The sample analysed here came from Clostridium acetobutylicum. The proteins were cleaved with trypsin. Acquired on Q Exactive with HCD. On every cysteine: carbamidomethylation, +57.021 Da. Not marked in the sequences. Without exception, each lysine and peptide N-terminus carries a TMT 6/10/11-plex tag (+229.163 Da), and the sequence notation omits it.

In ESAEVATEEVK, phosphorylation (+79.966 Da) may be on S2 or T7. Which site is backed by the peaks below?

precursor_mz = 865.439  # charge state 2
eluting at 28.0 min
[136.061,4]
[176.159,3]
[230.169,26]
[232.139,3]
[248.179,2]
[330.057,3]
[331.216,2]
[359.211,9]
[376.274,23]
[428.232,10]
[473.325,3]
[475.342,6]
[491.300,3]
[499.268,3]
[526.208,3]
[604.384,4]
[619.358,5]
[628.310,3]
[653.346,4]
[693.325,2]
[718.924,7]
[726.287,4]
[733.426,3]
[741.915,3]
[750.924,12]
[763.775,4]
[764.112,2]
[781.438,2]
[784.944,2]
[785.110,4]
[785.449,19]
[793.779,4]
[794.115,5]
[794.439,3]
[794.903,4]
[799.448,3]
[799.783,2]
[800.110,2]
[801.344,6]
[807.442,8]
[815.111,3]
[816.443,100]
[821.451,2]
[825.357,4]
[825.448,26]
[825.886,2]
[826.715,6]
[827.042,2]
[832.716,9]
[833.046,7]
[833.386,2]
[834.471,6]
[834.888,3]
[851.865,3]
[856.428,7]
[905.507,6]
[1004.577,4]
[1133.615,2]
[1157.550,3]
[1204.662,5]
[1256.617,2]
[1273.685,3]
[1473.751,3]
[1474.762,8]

The signal assigned to y5 at 834.471, y6 at 905.507 and y9 at 1204.662 is compatible with S2 and not with T7. S2 is the modified position, so the peptide reads ES(ph)AEVATEEVK.

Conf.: very high
Fragment ions: y1 +K = 376.274, y2 +V = 475.342, y3 +E = 604.384, y4 +E = 733.426, y5 +T = 834.471, y6 +A = 905.507, y7 +V = 1004.577, y8 +E = 1133.615, y9 +A = 1204.662, b1 +E = 359.211, b2 +S(ph) = 526.208, b4 +AE = 726.287, b5 +V = 825.357, y10-H3PO4 = 1273.685, b2-H3PO4 = 428.232, b3-H3PO4 = 499.268, b4-H3PO4 = 628.310, b9-H3PO4 = 1157.550, b10-H3PO4 = 1256.617, a1 = 331.216, precursor-H3PO4 2+ = 816.443, precursor-H2O 2+ = 856.428, cleaved tag = 230.169